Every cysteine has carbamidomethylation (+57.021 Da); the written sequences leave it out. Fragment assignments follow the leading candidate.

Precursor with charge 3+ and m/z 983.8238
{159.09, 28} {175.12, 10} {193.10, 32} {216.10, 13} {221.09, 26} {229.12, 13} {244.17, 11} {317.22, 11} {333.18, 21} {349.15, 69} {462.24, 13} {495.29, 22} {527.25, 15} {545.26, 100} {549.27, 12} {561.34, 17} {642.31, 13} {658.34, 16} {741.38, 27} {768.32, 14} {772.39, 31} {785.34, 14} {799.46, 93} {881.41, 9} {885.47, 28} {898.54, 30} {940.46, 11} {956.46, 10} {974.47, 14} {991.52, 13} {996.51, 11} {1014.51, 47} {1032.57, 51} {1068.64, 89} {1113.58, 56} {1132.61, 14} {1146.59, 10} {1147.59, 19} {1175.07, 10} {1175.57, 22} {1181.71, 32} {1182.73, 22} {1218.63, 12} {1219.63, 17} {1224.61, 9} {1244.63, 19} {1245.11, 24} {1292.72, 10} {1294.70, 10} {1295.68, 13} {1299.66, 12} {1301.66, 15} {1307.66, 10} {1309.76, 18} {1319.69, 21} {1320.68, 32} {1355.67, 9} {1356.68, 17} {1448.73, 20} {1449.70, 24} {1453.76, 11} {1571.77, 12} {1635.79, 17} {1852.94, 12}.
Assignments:
- y3+ +GEK, 333.18
- y5+ +PN(deam), 545.26
- y6+ +L, 658.34
- y7+ +N, 772.39
- y8+ +L, 885.47
- y9+ +E, 1014.51
- y10+ +V, 1113.58
- y11+ +W, 1299.66
- y12+ +G, 1356.68
- y14+ +TN, 1571.77
- y17+ +PLA, 1852.94
- y22++, 1244.63
- b2+ +GY, 221.09
- b3+ +Q, 349.15
- b4+ +I, 462.24
- b5+ +S, 549.27
- b11+, 1307.66
- y5-H2O+, 527.25
- y9-H2O+, 996.51
- a2+, 193.10
- SQ internal, 216.10
- VE internal, 229.12
- Imm-W, 159.09
Ranking:
1) GYQISQYEKPLATNGWVELNLPN(deam)GEK (0.98)
Molecular formula: C133H201N33O43
Calculated monoisotopic mass: 2948.4556 Da
Precursor mass error: -2.0 ppm
Bonds covered: 16 of 25
Source protein: Aspartyl/glutamyl-tRNA(Asn/Gln) amidotransferase subunit B (gatB, O66766)
Species: Aquifex aeolicus
Observed mass: 2948.450 Da
Stretches of unproven order: G1-Y2, Q6-K9, P10-L11, T13-N14, P22-N23, G24-K26

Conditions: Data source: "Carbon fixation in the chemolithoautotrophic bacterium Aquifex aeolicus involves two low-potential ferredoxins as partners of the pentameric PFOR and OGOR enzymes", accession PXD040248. Origin (species): Aquifex aeolicus. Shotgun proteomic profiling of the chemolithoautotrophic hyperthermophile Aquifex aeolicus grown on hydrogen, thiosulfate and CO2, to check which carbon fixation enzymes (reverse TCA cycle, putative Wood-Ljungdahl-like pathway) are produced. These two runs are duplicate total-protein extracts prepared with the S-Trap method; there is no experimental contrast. Conditions of this sample: strain: VF5; material: cells; medium: SME mineral medium with thiosulfate under H2/CO2; time: late exponential phase; extract: total protein extract (5% SDS), S-Trap digestion. Digestion of the proteins employed trypsin. Which instrument and fragmentation? Q Exactive and HCD.